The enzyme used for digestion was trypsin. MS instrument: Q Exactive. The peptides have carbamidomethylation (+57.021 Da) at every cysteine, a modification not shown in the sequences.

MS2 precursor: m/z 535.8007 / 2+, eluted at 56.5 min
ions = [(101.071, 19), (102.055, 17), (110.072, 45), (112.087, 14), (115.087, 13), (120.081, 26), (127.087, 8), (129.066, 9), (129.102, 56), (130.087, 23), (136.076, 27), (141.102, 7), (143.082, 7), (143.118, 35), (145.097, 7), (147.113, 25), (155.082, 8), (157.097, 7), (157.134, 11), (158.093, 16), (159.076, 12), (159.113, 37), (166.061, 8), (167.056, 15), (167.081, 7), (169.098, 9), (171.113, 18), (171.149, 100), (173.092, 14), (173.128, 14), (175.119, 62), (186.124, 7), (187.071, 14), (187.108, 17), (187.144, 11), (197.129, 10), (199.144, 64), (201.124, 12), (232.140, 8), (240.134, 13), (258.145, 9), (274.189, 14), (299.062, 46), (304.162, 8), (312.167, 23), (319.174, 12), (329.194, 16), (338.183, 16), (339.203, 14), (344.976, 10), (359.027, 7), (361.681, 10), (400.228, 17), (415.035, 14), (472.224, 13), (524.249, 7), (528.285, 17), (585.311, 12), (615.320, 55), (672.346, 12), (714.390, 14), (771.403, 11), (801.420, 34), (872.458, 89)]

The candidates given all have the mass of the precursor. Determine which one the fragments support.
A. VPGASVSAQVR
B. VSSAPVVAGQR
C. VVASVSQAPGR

Choose C, VVASVSQAPGR.

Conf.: 0.99
Fragment ions: 175.119 y1, 232.140 y2, 329.194 y3, 400.228 y4, 528.285 y5, 615.320 y6, 714.390 y7, 801.420 y8, 872.458 y9, 199.144 b2, 158.093 y1-NH3, 312.167 y3-NH3, 339.203 b4-H2O, 171.149 a2, 127.087 int(PG-CO), 141.102 int(AP-CO), 143.118 int(VA-CO), 155.082 int(PG), 159.076 int(AS), 159.113 int(SV-CO), 169.098 int(AP), 171.113 int(VA), 187.108 int(SV), 240.134 int(VAS-H2O), 258.145 int(VAS), 101.071 imm Q, 112.087 imm R-NH3